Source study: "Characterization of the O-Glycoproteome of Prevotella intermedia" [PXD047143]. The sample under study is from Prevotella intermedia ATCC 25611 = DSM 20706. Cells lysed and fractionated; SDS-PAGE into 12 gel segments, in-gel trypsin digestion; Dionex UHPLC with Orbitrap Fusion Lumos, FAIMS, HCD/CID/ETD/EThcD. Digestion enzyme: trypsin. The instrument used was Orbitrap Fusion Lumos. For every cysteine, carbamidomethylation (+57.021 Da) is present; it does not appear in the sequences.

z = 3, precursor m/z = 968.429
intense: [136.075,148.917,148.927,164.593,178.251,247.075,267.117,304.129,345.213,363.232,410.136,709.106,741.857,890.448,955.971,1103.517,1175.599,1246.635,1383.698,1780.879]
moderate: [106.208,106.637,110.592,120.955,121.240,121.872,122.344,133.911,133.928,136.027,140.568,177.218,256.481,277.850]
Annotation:
ion	m/z
Y immonium	136.075
y3	345.213
y11	1175.599
y13	1383.698
y17++	890.448
b3-H2O	304.129
y12	1246.635
internal-MD	247.075
y18++	955.971
internal-YMD	410.136
Best hit: GTYMDMMYMPDALHAAISLMEADPTK (weak)
Neutral mass: 2902.265 Da